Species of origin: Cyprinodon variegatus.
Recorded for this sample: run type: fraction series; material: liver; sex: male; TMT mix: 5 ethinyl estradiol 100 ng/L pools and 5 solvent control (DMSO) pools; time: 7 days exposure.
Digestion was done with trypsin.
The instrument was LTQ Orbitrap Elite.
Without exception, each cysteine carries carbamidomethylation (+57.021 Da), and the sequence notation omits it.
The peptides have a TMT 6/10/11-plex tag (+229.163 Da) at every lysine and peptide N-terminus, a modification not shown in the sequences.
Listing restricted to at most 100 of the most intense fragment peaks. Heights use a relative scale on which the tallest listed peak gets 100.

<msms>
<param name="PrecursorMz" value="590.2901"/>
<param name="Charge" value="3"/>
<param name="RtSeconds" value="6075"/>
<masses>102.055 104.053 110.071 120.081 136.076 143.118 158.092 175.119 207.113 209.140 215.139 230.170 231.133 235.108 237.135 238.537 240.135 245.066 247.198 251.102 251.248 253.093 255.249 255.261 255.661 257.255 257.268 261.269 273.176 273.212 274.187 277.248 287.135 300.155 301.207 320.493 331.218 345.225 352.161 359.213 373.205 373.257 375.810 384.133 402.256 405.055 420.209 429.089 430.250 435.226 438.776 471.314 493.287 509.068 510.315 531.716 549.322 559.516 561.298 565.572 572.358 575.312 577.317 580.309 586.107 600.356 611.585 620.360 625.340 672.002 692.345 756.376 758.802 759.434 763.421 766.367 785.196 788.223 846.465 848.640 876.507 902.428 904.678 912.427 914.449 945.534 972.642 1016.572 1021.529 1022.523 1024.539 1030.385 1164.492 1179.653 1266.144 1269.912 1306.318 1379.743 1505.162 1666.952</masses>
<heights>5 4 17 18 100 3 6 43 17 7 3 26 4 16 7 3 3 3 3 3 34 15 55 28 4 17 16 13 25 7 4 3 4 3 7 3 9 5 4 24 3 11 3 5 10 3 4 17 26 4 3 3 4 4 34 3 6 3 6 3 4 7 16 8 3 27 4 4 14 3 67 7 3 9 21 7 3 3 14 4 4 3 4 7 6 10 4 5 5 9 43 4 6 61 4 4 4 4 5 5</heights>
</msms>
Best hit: EAFDYGTMDHVVR
P(correct): 0.99
Formula: C75[13C]4H118N19[15N]O24S
Error: +1.8 ppm
Explained intensity: 42%
Species: Cyprinodon variegatus
Observed mass: 1767.848 Da
Peak annotations: 136.076 = imm(Y), 692.345 = b4, 175.119 = y1, 510.315 = y4, 230.170 = cleaved tag, 430.250 = b2, 359.213 = b1, 120.081 = imm(F), 110.071 = imm(H), 577.317 = b3, 625.340 = y5, 373.257 = y3, 402.256 = a2, 331.218 = a1, 912.427 = b6, 756.376 = y6, 158.092 = y1-NH3, 549.322 = a3, 914.449 = y8, 384.133 = internal MDH, 102.055 = imm(E), 255.661 = y4^2, 493.287 = y4-NH3, 104.053 = imm(M), 352.161 = internal DHV, 420.209 = y7-H2O^2, 274.187 = y2